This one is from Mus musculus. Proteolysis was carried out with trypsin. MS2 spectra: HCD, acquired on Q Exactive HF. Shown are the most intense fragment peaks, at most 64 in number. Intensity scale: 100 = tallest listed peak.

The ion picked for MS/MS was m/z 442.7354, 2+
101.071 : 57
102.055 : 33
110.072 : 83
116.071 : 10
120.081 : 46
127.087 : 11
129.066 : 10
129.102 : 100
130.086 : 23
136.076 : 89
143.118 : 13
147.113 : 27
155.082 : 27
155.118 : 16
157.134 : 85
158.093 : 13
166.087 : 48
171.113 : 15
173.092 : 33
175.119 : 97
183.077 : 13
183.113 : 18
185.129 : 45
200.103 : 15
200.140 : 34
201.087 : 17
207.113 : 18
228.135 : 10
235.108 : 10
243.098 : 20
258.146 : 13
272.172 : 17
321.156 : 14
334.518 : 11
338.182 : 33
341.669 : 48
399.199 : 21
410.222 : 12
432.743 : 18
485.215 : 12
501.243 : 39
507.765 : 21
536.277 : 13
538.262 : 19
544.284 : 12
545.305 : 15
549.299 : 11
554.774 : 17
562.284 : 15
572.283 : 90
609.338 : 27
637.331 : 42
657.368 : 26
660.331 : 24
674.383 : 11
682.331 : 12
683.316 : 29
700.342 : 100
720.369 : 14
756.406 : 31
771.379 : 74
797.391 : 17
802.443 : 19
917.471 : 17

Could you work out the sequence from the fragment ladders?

The precursor ion (m/z 442.7354, charge 2+) has a neutral mass of 883.456 Da.

y ladder, starting at 19.018 for water plus a proton, read from the C-terminus:
y1 175.119: +156.101 = R
y2 338.182: +163.063 = Y
y3 501.243: +163.061 = Y
y4 572.283: +71.040 = A
y5 700.342: +128.059 = Q
y6 771.379: +71.037 = A
Remaining mass between the last y ion and MH+: 113.08 = L/I

The assignment is LAQAYYR, and calculation gives its mass as 883.455 Da. Caveat: nothing in these steps tells L from I.

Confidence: 99%
Explained peaks: [(700.342, "y5"), (175.119, "y1"), (572.283, "y4"), (136.076, "Imm-Y"), (157.134, "a2"), (771.379, "y6"), (101.071, "Imm-Q"), (185.129, "b2"), (501.243, "y3"), (338.182, "y2"), (683.316, "y5-NH3"), (321.156, "y2-NH3"), (158.093, "y1-NH3")]